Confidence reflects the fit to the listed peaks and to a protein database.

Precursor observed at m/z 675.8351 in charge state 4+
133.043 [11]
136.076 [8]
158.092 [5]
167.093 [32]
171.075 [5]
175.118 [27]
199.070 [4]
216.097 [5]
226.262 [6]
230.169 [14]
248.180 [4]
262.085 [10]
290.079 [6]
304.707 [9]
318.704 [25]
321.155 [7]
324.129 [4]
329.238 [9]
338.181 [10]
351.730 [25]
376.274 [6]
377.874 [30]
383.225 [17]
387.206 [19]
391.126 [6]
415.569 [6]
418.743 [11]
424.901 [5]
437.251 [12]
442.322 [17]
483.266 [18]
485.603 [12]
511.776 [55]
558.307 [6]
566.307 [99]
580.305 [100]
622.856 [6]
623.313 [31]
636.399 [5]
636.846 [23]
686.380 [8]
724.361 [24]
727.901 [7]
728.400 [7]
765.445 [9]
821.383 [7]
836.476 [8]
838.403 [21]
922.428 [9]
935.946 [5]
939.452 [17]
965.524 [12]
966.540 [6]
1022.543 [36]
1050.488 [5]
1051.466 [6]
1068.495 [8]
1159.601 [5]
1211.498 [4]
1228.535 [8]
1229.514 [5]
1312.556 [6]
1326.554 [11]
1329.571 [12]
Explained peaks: y1 +R 175.118 | y2 +Y 338.181 | y3 +V 437.251 | y5 +GE 623.313 | y6 +T 724.361 | y7 +N 838.403 | y8 +T 939.452 | y9 +E 1068.495 | y11 +TC[Carbamidomethyl] 1329.571 | b1 +[TMT6plex]-V 329.238 | b2 +L 442.322 | b3 +H[Carbamidomethyl] 636.399 | b3^2 318.704 | b4 +E 765.445 | b4^2 383.225 | b5 +A 836.476 | b5^2 418.743 | b6 +E 965.524 | b6^2 483.266 | b7 +G 1022.543 | b7^2 511.776 | b8 +H 1159.601 | b8^2 580.305 | b8^3 387.206 | b9^2 +I 636.846 | b9^3 424.901 | b10^2 +V 686.380 | y1-17 158.092 | y2-17 321.155 | y7-17 821.383 | y8-17 922.428 | y9-18 1050.488 | y9-17 1051.466 | y10-17 1211.498 | b11-18^2 727.901 | TN internal 216.097 | TC[Carbamidomethyl] internal 262.085 | C[Carbamidomethyl]E internal 290.079 | H[Carbamidomethyl]E internal 324.129 | TC[Carbamidomethyl]E internal 391.126 | Imm-C(cam) 133.043 | Imm-Y 136.076 | intact tag 230.169 | b11-18^2 isotope 728.400
Suggested sequence: [TMT6plex]-VLH[Carbamidomethyl]EAEGHIVTC[Carbamidomethyl]ETNTGEVYR, 0.90
Modified residues: a TMT 6/10/11-plex tag on the N-terminus, carbamidomethylation on H3 and carbamidomethylation on C12
Chemical formula: C112[13C]4H183N32[15N]O39S
Backbone bonds with an ion: 18 of 20
Source protein: Small nuclear ribonucleoprotein Sm D3 (SNRPD3, P62318)
Measured neutral mass: 2699.311 Da
Residues the ladder does not order: T11-C12, G17-E18

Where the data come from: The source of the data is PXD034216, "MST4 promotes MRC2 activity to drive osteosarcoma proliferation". Sample origin: Homo sapiens. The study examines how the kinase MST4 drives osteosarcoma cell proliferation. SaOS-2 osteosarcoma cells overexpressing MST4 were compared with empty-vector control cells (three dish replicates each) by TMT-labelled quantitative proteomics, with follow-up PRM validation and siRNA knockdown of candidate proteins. The protease here was trypsin. Instrument used: Orbitrap Fusion. Fragmentation used: HCD.